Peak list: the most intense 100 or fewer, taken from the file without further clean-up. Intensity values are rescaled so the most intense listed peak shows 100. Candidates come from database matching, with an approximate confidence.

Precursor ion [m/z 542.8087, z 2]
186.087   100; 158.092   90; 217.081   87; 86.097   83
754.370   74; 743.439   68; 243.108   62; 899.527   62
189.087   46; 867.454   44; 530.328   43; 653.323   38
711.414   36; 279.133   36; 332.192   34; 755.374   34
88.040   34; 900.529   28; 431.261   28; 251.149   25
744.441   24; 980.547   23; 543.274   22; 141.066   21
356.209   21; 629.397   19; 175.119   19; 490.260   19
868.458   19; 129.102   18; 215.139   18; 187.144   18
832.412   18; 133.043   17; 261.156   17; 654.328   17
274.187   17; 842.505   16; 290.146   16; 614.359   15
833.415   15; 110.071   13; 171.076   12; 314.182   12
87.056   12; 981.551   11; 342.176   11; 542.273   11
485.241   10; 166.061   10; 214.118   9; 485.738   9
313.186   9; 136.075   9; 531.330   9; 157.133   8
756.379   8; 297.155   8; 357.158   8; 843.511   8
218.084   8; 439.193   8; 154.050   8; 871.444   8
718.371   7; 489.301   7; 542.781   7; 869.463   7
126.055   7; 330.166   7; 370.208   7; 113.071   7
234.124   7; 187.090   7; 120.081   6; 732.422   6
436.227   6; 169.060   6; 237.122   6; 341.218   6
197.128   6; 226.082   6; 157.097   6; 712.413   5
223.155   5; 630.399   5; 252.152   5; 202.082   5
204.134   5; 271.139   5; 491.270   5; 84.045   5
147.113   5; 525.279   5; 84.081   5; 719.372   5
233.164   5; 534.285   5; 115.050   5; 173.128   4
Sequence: NAGVNVVVAGGK - near certain, 99%
Modified residues: none
Elemental formula: C46H81N15O15
Monoisotopic mass: 1083.6037 Da
Precursor mass error: -0.7 ppm
Matched intensity: 39%
Bonds covered: 10 of 11
Organism: Nezara viridula
Order not fixed by the main ion series: N1-A2
Fragment ions: 84.081 immonium K-NH3 | 87.056 a1 | 129.102 y1-H2O | 147.113 y1 | 158.092 a2 | 169.060 b2-NH3 | 186.087 b2 | 187.090 b2 M+1 | 204.134 y2 | 226.082 b3-NH3 | 243.108 b3 | 261.156 y3 | 271.139 internal GVN | 313.186 internal VNV | 314.182 y4-H2O | 332.192 y4 | 342.176 b4 | 370.208 internal GVNV | 431.261 y5 | 439.193 b5-NH3 | 530.328 y6 | 531.330 y6 M+1 | 629.397 y7 | 630.399 y7 M+1 | 743.439 y8 | 744.441 y8 M+1 | 842.505 y9 | 843.511 y9 M+1 | 899.527 y10 | 900.529 y10 M+1

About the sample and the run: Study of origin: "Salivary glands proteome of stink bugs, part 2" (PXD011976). The sample originates from Nezara viridula. Salivary glands from four mature females dissected, crushed and sonicated in extraction buffer; reduced, alkylated, cleaned up with a 2D Clean-Up Kit, digested in solution with trypsin; LC-MS/MS on Q Exactive Plus, positive ion mode. Experimental condition: material: salivary glands; sex and stage: mature female; extract: soluble protein extract, trypsin digest. Digestion was done with trypsin. Instrument = Q Exactive Plus.